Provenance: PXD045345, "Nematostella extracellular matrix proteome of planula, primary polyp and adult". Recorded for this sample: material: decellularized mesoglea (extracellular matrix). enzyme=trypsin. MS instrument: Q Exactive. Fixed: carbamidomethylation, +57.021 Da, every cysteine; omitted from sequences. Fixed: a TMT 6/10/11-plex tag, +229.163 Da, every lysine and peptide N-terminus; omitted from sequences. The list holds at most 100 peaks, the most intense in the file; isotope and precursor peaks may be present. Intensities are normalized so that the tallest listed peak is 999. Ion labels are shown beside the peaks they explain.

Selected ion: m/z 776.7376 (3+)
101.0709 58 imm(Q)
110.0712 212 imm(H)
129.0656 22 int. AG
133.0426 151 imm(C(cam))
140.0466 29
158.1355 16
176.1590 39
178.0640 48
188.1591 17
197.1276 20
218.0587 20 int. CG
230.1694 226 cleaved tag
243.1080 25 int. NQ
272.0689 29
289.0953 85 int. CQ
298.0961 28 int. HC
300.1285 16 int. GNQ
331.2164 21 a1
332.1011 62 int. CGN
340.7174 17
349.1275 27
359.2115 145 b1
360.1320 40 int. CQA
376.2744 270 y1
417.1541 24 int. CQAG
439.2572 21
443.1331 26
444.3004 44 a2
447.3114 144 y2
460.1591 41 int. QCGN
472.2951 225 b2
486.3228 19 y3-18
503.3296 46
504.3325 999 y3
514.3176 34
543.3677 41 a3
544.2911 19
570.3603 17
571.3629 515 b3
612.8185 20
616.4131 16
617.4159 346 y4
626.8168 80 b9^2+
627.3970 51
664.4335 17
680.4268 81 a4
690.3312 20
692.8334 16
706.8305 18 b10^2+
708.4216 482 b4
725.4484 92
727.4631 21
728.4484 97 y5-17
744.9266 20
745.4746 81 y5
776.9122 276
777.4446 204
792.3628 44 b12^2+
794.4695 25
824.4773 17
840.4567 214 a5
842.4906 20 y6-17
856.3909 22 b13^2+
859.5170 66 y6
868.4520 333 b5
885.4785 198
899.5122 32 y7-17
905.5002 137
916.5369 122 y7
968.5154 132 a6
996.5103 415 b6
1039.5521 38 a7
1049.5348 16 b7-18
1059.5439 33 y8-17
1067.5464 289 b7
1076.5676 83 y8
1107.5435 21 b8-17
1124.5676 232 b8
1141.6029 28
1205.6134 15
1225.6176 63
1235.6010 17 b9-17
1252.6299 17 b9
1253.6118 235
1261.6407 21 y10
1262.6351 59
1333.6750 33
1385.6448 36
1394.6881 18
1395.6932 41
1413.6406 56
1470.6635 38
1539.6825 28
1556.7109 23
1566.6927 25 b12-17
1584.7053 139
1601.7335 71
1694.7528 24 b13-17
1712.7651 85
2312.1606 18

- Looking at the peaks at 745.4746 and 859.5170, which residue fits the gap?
  The residue matching the gap of 114.0424 is asparagine (N), residue mass 114.0429.

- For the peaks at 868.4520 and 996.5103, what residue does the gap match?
  Gap: 128.0583 | Match: glutamine (Q) | Residue mass: 128.0586

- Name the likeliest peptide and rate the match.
  EIVHCQAGQCGNQIGAK
Match confidence: 0.99

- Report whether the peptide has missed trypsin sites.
  No.

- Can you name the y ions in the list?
  y1, y2, y3, y4, y5, y6, y7, y8 and y10.